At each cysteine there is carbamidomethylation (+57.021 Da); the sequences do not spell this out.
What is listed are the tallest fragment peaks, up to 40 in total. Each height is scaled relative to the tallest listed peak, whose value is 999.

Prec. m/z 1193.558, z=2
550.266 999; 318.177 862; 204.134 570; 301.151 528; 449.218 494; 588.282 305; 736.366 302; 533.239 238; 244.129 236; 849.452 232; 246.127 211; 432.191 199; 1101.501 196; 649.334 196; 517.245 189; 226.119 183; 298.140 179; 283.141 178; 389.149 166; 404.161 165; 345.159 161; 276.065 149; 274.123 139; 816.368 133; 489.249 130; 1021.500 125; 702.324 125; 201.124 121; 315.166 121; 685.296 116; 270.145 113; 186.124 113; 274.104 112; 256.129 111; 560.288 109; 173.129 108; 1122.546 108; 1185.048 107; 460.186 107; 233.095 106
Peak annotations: [(173.13, "internal LS-CO"), (186.12, "y2-H2O"), (201.12, "internal LS"), (204.13, "y2"), (226.12, "b2-H2O"), (233.10, "internal TM"), (244.13, "b2"), (246.13, "internal CL-CO"), (274.10, "internal TGD"), (274.12, "internal CL"), (276.07, "internal DC"), (301.15, "y3-NH3"), (318.18, "y3"), (345.16, "internal CLA"), (389.15, "internal DCL"), (404.16, "b3"), (432.19, "y4-NH3"), (449.22, "y4"), (460.19, "internal DCLA"), (489.25, "a4"), (517.25, "b4"), (533.24, "y5-NH3"), (550.27, "y5"), (560.29, "a5"), (588.28, "b5"), (649.33, "y6"), (685.30, "b6-NH3"), (702.32, "b6"), (736.37, "y7"), (816.37, "b7"), (849.45, "y8"), (1021.50, "y10"), (1101.50, "b10"), (1122.55, "y11"), (1185.05, "parent-NH3(2+)")]
Assignment: KDCLANNGLDYTGDLSVTMNGK (near certain, 99%)
PTMs: only the fixed ones
Calculated monoisotopic mass: 2385.0941 Da
Intensity explained: 92%
Neutral mass: 2385.101 Da
Order not shown by the fragments: K1-D2, G8-D10, G13-D14, G21-K22

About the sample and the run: The sample: organism: Vibrio anguillarum. Protease used: trypsin. How were the spectra acquired? On Q Exactive, using HCD.